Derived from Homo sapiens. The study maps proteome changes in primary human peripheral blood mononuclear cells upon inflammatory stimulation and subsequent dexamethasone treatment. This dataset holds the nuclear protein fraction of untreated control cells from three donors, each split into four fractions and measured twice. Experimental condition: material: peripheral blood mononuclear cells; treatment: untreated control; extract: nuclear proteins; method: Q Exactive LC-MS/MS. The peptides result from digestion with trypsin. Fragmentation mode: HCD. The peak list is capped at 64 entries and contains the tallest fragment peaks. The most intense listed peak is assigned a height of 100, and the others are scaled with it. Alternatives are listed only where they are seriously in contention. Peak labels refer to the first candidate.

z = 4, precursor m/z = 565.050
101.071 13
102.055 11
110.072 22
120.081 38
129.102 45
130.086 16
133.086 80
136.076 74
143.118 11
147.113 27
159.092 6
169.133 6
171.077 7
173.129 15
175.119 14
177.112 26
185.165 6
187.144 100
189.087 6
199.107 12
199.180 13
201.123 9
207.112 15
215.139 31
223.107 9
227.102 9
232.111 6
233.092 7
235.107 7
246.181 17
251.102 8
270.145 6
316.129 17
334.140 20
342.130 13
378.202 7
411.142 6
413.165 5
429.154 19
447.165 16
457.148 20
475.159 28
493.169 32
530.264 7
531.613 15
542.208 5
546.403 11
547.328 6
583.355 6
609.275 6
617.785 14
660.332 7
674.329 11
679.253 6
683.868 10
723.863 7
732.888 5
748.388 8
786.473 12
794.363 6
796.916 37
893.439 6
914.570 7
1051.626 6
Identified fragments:
mz,ion
187.144,a2
136.076,Imm-Y
129.102,y1-H2O
796.916,y14^2
215.139,b2
147.113,y1
110.072,Imm-H
246.181,y2
130.086,y1-NH3
531.613,y14^3
342.130,internal PED
786.473,y7
102.055,Imm-E
683.868,y12^2
748.388,y13^2
914.570,y8
378.202,b3
1051.626,y9
542.208,internal PEDAE
413.165,internal PEDA
Putative peptide: TLYSTVPEDAEHKAENLLVK (0.99)
Modifications: none
Calculated monoisotopic mass: 2256.1638 Da
Share of listed intensity explained: 45%
Cleavages seen: 10 of 19
From protein: Dedicator of cytokinesis protein 10 (DOCK10, Q96BY6)
Protein positions: 91-110
Organism: Homo sapiens
Observed mass: 2256.171 Da